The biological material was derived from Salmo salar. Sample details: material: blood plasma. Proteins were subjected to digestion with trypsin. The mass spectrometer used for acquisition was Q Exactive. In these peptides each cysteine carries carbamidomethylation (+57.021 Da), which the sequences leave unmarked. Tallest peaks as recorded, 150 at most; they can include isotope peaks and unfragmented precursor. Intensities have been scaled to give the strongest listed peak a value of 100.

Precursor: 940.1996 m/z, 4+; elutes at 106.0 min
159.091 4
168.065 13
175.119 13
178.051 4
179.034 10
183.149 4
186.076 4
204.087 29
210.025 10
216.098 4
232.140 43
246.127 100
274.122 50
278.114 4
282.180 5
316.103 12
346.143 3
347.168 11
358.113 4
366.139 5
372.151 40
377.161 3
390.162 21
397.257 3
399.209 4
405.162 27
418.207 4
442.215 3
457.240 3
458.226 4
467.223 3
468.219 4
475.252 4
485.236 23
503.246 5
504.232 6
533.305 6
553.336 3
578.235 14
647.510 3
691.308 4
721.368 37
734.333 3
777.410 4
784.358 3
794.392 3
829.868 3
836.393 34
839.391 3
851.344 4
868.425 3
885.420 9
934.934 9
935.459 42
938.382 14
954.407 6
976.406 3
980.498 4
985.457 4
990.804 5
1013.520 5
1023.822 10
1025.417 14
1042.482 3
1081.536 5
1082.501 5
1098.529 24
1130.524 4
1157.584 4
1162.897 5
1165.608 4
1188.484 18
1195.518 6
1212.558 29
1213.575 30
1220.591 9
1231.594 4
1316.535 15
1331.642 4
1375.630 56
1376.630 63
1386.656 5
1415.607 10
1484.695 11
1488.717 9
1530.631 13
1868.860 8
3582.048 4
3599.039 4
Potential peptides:
* CIMVSVTPAHSLDYTLTPLKDVQYSSCLCAN[+0.9840]GR | 0.99
Modifications: deamidation on N31 | Calculated mass: 3756.7620 Da | Explained intensity: 35% | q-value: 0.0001 | From protein: Alpha-2-macroglobulin (LOC106580921, A0A1S3NRT6) | Position in protein: 836-868 | Protein's organism: Salmo salar | Observed mass: 3756.769 Da | Residues whose order the peaks leave open: C1-I2, S5-H10, S11-L16, P18-L19, C27-L28
Peak identities: y1 175.119, y2 232.140, a2 246.127, b2 274.122, y3 347.168, b3 405.162, y4 418.207, b4 504.232, internal PLKDV 553.336, y5 578.235, y14 2+ 829.868, y7 851.344, y16 2+ 934.934, y8 938.382, y17 2+ 985.457, y9 1025.417, y10 1188.484, y11 1316.535, y23 2+ 1331.642, y12 1415.607, y13 1530.631, y16 1868.860